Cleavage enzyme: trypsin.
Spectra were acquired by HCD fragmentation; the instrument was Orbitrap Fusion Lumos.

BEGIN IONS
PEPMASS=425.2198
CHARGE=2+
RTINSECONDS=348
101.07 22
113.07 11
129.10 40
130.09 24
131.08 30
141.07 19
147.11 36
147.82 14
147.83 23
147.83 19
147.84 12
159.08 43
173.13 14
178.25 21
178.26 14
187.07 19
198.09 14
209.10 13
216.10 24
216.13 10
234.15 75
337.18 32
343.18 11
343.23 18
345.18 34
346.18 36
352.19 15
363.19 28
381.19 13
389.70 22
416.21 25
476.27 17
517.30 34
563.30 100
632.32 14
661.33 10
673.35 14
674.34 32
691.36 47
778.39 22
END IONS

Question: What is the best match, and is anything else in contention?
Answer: ASQSIGSSL (good, 85%); ASEKASEK (speculative, 10%)

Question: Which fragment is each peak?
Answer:
imm(Q) 101.07
a2 131.08
b2-H2O 141.07
b2 159.08
int. SQ-H2O 198.09
int. SQ 216.10
y4-H2O 345.18
y4 363.19
precursor-H2O 2+ 416.21
y5 476.27
y6 563.30
y7-H2O 673.35
y7-NH3 674.34
y7 691.36
y8 778.39